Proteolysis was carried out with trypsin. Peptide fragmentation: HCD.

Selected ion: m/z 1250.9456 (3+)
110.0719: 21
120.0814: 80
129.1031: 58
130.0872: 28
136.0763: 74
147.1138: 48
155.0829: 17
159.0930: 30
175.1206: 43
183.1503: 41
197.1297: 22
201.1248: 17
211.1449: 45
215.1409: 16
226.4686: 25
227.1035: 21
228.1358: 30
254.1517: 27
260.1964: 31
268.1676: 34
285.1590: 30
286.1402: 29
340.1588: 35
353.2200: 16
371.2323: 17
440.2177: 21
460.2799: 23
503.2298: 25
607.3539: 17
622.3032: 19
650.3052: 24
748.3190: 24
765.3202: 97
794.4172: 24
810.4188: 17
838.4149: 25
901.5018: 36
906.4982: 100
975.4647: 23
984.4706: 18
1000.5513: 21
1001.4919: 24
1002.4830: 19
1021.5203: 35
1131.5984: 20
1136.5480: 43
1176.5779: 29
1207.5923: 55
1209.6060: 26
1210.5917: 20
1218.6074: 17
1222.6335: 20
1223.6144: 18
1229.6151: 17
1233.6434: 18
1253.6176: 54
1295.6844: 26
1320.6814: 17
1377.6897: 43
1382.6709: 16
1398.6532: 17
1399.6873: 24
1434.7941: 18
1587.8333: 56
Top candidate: INGLPGVGEGNDLYPGGQYFDPLGLADDPTTFAELK (prob. 90%)
Molecular formula: C170H252N40O56
Precursor error: +1.3 ppm
Backbone bonds with an ion: 14 of 35
Precursor neutral mass: 3749.815 Da
Order not shown by the fragments: I1-N2, L4-Y14, P15-D21, P22-L23, P29-T31, A33-E34
Marked peaks: 147.1138: y1, 260.1964: y2, 460.2799: y4, 607.3539: y5, 906.4982: y8, 1021.5203: y9, 1136.5480: y10, 1207.5923: y11, 1320.6814: y12, 1377.6897: y13, 1587.8333: y15, 794.4172: y15^2, 1176.5779: y22^2, 228.1358: b2, 285.1590: b3, 1399.6873: b14, 129.1031: y1-H2O, 130.0872: y1-NH3, 371.2323: y3-H2O, 1218.6074: b13-H2O, 1382.6709: b14-NH3, 155.0829: internal PG, 183.1503: internal LP-CO, 211.1449: internal LP, 254.1517: internal PGV, 268.1676: internal GLP, 286.1402: internal VGE, 440.2177: internal PGVGE, 503.2298: internal PGGQY, 120.0814: immonium F, 136.0763: immonium Y